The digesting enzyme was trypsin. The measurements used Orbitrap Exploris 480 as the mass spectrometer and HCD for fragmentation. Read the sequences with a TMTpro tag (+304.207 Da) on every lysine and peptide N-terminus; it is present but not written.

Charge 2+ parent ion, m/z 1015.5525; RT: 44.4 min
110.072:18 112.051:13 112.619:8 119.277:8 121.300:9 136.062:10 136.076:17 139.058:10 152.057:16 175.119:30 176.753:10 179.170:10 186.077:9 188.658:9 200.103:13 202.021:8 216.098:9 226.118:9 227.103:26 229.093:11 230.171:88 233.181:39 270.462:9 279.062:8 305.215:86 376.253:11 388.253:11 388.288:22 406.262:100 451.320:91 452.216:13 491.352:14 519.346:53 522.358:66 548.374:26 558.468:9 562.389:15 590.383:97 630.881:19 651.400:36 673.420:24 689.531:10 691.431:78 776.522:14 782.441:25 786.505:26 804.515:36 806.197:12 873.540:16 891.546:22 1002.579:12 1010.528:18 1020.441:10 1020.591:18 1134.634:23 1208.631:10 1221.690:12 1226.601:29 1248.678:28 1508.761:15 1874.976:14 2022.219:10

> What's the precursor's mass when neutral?
From (m/z − 1.00728) × 2 we get 2029.090 Da.

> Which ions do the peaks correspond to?
451.320 is y1+ +K; 522.358 is y2+ +A; 651.400 is y3+ +E; 782.441 is y4+ +M; 1010.528 is y6+ +NN; 1226.601 is y8+ +SE; 406.262 is b1+ +T; 519.346 is b2+ +L; 590.383 is b3+ +A; 691.431 is b4+ +T; 804.515 is b5+ +L; 891.546 is b6+ +S; 1020.591 is b7+ +E; 1134.634 is b8+ +N; 1248.678 is b9+ +N; 1508.761 is b11+ +ME; 673.420 is b4-H2O+; 786.505 is b5-H2O+; 873.540 is b6-H2O+; 1002.579 is b7-H2O+; 491.352 is a2+; 562.389 is a3+; 776.522 is a5+; 229.093 is internal NN; 305.215 is tag ion

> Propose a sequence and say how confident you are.
  TLATLSENNMEAK (99%)